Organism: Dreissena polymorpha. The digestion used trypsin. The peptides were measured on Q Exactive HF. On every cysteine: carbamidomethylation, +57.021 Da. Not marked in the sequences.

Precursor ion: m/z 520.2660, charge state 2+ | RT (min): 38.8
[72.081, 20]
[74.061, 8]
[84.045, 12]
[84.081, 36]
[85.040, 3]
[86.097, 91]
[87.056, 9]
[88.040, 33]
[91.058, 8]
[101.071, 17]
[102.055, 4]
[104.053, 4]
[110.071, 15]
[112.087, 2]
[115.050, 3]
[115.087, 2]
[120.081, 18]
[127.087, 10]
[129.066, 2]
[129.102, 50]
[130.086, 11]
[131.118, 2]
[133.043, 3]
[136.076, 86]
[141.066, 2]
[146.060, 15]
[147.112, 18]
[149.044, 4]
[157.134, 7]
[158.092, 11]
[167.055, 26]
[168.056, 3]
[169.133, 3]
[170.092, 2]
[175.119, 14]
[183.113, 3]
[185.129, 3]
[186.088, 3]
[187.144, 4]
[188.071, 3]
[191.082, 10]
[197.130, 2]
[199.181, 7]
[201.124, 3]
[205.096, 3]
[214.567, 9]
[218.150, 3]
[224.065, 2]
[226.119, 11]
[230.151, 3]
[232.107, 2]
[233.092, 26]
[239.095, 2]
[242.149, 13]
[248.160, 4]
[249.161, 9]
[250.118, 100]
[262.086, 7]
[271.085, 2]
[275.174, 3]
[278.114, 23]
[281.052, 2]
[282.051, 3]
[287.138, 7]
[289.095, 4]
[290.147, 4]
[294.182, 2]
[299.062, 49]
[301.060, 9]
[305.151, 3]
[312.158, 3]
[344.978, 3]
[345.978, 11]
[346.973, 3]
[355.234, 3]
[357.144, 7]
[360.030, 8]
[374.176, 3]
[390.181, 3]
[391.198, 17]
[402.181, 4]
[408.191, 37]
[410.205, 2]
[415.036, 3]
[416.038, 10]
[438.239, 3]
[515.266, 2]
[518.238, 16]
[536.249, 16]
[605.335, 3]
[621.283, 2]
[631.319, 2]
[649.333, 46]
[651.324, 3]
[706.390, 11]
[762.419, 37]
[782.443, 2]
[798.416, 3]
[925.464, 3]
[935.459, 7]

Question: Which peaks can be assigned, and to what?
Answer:
74.06 Imm-T
84.05 Imm-Q-NH3
84.08 Imm-K-NH3
86.10 Imm-L/I
87.06 a1
101.07 Imm-Q
129.10 y1-H2O
130.09 y1-NH3
133.04 Imm-C(cam)
136.08 Imm-Y
147.11 y1
230.15 y2-H2O
242.15 int(LQ)
248.16 y2
250.12 a2
262.09 int(CT)
278.11 b2
289.10 int(QC)
355.23 int(LLQ)
374.18 b3-NH3
390.18 y3-H2O
391.20 b3
402.18 int(LQC)
408.19 y3
515.27 int(LLQC)
518.24 y4-H2O
536.25 y4
631.32 y5-H2O
649.33 y5
762.42 y6

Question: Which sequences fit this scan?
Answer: NYLLQCTK [0.99]

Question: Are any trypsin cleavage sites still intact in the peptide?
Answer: Zero missed sites.

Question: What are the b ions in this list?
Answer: b2 and b3.

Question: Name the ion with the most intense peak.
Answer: m/z 250.118 corresponds to a2, i.e. the first 2 residues (NY), charge 1+, minus CO.

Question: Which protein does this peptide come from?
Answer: Vacuolar protein sorting-associated protein 35 (DPMN_092292, A0A9D4L1Z8), residues 149 to 156; the same sequence is also encoded elsewhere (other genes: 1).